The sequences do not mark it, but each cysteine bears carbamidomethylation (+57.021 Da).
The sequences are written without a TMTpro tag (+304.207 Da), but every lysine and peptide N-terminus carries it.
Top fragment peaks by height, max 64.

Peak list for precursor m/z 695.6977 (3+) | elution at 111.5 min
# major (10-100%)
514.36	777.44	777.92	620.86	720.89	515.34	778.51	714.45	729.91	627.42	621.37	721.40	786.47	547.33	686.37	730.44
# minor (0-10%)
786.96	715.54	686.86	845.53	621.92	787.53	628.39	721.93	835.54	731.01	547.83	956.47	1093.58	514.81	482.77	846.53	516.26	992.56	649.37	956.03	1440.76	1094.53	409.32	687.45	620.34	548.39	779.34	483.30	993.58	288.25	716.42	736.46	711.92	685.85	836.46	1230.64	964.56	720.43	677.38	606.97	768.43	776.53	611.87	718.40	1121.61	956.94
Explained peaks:
y4: 514.36
y5 +L: 627.42
y6 +S: 714.45
y7 +M: 845.53
y8 +F: 992.56
y9 +E: 1121.61
b4: 649.37
b5 +S: 736.46
b6 +V: 835.54
b7 +E: 964.56
b7 2+: 482.77
b8 +E: 1093.58
b8 2+: 547.33
b9 2+ +F: 620.86
b10 2+ +M: 686.37
b11 2+ +S: 729.91
b12 2+ +L: 786.47
b15 2+ +PEL: 956.03
b11-H2O: 1440.76
b11-H2O 2+: 720.89
b12-H2O 2+: 777.44
y5 iso1: 628.39
y6 iso1: 715.54
b6 iso1: 836.46
y7 iso1: 846.53
y8 iso1: 993.58
b8 iso1: 1094.53
Likeliest peptide: SGSLSVEEFMSLPELR
Confidence in the match: confident
Alternatives: n/a
PTMs: only the fixed ones; Monoisotopic mass: 2084.0784 Da; Precursor error: -3.4 ppm; Explained intensity: 63%; Bond coverage: 10 of 15; Measured neutral mass: 2084.071 Da

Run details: Organism: Macaca mulatta. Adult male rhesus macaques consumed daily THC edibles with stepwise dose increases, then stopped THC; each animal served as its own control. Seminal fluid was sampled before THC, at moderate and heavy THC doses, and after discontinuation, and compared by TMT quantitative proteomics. Conditions of this sample: run type: fraction series; material: seminal fluid; mixed conditions: pre-THC, moderate THC, heavy THC and post-discontinuation samples plus pooled reference. The peptides result from digestion with trypsin. MS instrument: Orbitrap Fusion. The fragment scans are low resolution (about ±0.5 m/z).